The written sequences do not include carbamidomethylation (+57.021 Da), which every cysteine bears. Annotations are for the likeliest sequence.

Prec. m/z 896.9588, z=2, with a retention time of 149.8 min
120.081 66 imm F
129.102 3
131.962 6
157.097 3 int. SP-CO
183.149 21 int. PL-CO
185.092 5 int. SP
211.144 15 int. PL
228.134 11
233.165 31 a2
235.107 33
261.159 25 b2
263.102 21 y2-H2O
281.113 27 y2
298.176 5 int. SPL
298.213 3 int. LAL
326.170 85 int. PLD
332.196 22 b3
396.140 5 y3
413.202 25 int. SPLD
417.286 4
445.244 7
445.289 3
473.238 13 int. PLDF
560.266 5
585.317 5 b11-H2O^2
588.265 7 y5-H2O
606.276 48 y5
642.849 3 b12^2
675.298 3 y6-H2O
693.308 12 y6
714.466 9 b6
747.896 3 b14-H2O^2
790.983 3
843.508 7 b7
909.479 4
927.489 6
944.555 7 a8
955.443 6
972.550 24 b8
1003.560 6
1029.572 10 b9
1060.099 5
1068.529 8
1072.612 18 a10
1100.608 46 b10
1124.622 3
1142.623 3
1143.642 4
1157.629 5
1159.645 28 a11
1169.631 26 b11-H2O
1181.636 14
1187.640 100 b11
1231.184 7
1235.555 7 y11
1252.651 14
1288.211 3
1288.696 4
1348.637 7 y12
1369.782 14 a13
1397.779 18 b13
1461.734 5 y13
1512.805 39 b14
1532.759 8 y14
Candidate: FLALLREEGASPLDFD
Est. probability: 99%
Close rivals: none
Elemental formula: C82H125N19O26
Monoisotopic mass: 1791.9043 Da
Matched intensity: 83%
Cleavages seen: 13 of 15
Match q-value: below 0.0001
Species: Homo sapiens
Precursor neutral mass: 1791.903 Da

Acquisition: Organism of origin: Homo sapiens. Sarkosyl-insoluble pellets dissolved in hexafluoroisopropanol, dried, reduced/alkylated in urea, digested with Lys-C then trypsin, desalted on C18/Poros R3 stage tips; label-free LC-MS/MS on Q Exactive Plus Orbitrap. Recorded for this sample: material: brain; extract: sarkosyl-insoluble fraction; clinical group: Parkinson's disease; method: label-free LC-MS/MS, Q Exactive Plus. Cleavage enzyme: trypsin. Peptides were fragmented with HCD.